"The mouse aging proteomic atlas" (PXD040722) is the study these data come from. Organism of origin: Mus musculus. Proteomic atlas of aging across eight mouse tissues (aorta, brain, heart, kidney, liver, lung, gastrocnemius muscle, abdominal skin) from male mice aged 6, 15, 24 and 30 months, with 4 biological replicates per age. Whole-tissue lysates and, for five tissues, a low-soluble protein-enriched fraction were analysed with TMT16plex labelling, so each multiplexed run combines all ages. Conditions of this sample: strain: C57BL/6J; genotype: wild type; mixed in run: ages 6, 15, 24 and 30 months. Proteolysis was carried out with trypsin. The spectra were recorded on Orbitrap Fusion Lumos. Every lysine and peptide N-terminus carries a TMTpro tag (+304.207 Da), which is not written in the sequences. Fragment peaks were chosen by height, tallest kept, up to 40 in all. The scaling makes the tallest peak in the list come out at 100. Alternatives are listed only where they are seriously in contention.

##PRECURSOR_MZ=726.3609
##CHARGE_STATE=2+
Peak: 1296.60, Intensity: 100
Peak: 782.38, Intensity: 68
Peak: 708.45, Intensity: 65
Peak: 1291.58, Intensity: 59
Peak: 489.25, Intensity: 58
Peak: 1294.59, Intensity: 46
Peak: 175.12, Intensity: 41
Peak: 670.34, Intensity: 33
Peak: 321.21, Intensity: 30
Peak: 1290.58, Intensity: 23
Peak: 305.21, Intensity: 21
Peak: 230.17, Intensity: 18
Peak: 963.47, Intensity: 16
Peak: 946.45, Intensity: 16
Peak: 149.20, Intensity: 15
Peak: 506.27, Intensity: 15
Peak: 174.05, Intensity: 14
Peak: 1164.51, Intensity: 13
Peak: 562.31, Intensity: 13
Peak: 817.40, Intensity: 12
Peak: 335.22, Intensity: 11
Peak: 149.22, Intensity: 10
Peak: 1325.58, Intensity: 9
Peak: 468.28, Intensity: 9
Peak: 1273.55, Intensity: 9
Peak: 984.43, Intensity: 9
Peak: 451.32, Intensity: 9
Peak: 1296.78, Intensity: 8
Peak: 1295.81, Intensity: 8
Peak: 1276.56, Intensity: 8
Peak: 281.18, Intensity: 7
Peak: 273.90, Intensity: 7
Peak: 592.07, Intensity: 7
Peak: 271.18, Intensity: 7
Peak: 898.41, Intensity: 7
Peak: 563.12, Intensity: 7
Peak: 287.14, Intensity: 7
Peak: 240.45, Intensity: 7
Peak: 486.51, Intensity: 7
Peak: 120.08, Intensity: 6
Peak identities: y5 782.38; y3-NH3 489.25; y1 175.12; b3 670.34; tag ion 305.21; b5 946.45; y3 506.27; b6 1164.51; b4 817.40; b1 468.28; y7 984.43; y2-NH3 271.18; immonium F 120.08
Best match: YSDFEW(diox)LR
Reliability: high
Elemental formula: C61[13C]7H95N13[15N]2O20 | Monoisotopic mass: 1450.7053 Da | Mass error: +1.3 ppm | Explained intensity: 37% | Bonds covered: 6 of 7 | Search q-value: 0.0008